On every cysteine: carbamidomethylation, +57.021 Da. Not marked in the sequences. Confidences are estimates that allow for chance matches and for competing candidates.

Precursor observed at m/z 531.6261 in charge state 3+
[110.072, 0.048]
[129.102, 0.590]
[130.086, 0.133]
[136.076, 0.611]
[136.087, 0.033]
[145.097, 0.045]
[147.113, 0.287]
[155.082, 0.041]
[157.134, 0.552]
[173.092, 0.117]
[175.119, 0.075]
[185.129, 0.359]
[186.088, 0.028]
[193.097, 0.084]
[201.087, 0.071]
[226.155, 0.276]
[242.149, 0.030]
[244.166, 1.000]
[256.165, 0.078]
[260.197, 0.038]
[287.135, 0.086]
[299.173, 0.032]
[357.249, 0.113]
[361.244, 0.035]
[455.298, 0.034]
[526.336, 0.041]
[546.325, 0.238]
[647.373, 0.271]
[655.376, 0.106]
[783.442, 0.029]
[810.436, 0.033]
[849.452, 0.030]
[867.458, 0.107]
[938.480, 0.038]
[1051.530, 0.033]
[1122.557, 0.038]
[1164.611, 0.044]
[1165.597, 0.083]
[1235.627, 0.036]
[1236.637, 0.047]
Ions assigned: 147.113 = y1 +K, 260.197 = y2 +L, 361.244 = y3 +T, 546.325 = y5 +GQ, 647.373 = y6 +T, 810.436 = y7 +Y, 867.458 = y8 +G, 455.298 = b5, 526.336 = b6 +A, 655.376 = b7 +E, 783.442 = b9 +AG, 129.102 = y1-H2O, 130.086 = y1-NH3, 849.452 = y8-H2O, 256.165 = internal AAL, 287.135 = internal TGQ, 136.076 = imm. Y
Leading candidate: AKAALAEAGYTGQTLK
Probability correct: 99%
Other candidates: none in contention
Modifications: none | Theoretical neutral mass: 1591.8570 Da | Mass error: -0.3 ppm | Share of listed intensity explained: 46% | Bond coverage: 10 of 15 | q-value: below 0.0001 | Neutral mass: 1591.856 Da | Residues whose order the peaks leave open: A1-L5, G12-Q13

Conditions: The sample derives from Microbacterium sp. Conditions of this sample: strain: HG3. The digesting enzyme was trypsin. The instrument in this experiment was Q Exactive HF.